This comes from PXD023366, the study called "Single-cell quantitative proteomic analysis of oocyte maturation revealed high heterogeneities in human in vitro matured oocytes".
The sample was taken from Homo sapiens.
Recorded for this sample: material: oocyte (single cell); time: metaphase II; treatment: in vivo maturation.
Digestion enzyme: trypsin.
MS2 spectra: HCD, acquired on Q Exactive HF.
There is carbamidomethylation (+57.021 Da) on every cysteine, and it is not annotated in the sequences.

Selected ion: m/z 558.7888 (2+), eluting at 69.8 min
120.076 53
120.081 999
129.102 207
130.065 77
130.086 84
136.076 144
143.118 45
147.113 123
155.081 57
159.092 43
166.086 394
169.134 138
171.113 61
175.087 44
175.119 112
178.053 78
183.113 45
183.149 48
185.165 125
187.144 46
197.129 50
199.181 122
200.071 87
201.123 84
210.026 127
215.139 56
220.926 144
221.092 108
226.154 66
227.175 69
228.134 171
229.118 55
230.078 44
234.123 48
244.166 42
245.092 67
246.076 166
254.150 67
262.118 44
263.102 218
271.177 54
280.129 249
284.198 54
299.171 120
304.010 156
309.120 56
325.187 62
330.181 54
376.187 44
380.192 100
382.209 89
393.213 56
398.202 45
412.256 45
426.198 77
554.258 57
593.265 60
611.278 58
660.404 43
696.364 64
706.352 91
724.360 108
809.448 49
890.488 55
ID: GDGPVQGIINF [high]
PTMs: none | Formula: C50H77N13O16 | Calculated mass: 1115.5611 Da | Precursor mass error: +1.7 ppm | Intensity explained: 47% | Protein match: Superoxide dismutase [Cu-Zn] (SOD1, P00441) | Species: Homo sapiens | Precursor neutral mass: 1115.563 Da | Order not fixed by the main ion series: G1-G3, P4-V5
Peak labels:
- imm(F), 120.081
- y1, 166.086
- b3, 230.078
- internal GPV, 254.150
- y2-H2O, 262.118
- y2-NH3, 263.102
- y2, 280.129
- internal GII, 284.198
- internal QGI, 299.171
- b4-H2O, 309.120
- internal PVQ, 325.187
- y3-NH3, 376.187
- internal GPVQ, 382.209
- y3, 393.213
- a5, 398.202
- internal QGII, 412.256
- b5, 426.198
- b6, 554.258
- b7-H2O, 593.265
- b7, 611.278
- a8, 696.364
- b8-H2O, 706.352
- b8, 724.360